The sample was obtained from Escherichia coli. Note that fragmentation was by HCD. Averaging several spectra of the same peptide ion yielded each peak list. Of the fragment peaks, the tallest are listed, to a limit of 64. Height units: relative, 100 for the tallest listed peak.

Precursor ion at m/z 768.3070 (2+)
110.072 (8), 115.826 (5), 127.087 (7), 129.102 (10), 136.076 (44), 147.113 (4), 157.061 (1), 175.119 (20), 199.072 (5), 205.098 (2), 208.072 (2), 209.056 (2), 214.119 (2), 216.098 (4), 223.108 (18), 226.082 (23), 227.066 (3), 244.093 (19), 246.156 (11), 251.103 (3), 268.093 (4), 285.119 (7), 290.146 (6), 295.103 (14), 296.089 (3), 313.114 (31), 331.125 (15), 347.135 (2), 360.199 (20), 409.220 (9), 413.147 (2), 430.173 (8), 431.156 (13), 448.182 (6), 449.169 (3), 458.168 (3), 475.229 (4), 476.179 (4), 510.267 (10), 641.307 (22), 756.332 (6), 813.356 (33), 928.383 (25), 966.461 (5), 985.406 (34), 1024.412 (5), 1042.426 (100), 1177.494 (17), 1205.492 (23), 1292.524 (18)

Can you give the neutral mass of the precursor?
M = (m/z − 1.00728) × 2 = 1534.599 Da.

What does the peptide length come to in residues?
Length: 14 residues.

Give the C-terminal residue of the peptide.
It is arginine (R).

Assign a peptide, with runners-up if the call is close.
  ENSYGGN(deam)GDMTYAR (99%)

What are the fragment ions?
Imm-Y = 136.076 | y1 = 175.119 | a2 = 216.098 | internal SY-28 = 223.108 | b2-18 = 226.082 | b2-17 = 227.066 | b2 = 244.093 | y2 = 246.156 | internal SY = 251.103 | b3-18 = 313.114 | b3 = 331.125 | y3 = 409.220 | b4-18 = 476.179 | y4 = 510.267 | y5 = 641.307 | y6 = 756.332 | y7 = 813.356 | y8 = 928.383 | y9 = 985.406 | y10-18 = 1024.412 | y10 = 1042.426 | y11 = 1205.492 | y12 = 1292.524

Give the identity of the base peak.
What appears at m/z 1042.426 is y10, namely the last 10 residues (GGNGDMTYAR), charge 1+.

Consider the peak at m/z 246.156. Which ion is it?
Identity of m/z 246.156: y2 - the last 2 residues (AR), charge 1+.

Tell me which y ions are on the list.
y1, y2, y3, y4, y5, y6, y7, y8, y9, y10, y11 and y12.

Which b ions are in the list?
b2 and b3.